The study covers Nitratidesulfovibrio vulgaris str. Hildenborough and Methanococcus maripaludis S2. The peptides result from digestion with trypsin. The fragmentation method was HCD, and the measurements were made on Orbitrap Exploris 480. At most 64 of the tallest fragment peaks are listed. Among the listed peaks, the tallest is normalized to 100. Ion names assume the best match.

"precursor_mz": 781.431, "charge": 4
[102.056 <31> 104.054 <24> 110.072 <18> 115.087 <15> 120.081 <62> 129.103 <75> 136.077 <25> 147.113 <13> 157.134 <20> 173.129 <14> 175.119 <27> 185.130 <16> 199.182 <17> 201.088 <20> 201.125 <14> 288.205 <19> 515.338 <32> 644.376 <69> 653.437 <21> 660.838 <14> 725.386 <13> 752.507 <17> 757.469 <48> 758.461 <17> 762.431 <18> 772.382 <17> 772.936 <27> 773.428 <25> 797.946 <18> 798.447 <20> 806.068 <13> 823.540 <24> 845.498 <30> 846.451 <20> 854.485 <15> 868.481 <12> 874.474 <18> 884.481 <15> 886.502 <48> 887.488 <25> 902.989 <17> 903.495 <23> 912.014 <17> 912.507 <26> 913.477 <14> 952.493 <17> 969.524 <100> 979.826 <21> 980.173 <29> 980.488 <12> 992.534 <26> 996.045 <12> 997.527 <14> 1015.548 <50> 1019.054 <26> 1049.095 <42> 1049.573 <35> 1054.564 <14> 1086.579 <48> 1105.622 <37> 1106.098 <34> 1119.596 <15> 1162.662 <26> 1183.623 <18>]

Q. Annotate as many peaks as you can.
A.
102.056: imm. E
157.134: internal AL-CO
175.119: y1
185.130: internal AL
201.088: internal AE
288.205: y2
515.338: y4
644.376: y5
653.437: b6
752.507: b7
757.469: y6
762.431: b15²⁺
797.946: b16²⁺
798.447: b16²⁺ M+1
823.540: b8
845.498: b17-H2O²⁺
854.485: b17²⁺
868.481: y7-H2O
886.502: y7
902.989: b18-H2O²⁺
903.495: b18-NH3²⁺
912.014: b18²⁺
969.524: b19²⁺
997.527: y8-H2O
1015.548: y8
1019.054: b20²⁺
1054.564: b21²⁺
1086.579: y9
1183.623: b23²⁺

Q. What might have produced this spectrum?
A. KAVLQLVASNEGKGQALDDVAEEIENILR, probability 99%

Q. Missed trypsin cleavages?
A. Yes, 2: after K1 and K13.

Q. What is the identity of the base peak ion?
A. At m/z 969.524: b19²⁺, corresponding to the first 19 residues (KAVLQLVASNEGKGQALDD), charge 2+.

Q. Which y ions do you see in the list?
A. y1, y2, y4, y5, y6, y7, y8 and y9.

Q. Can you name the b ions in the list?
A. b6, b7, b8, b15, b16, b17, b18, b19, b20, b21 and b23.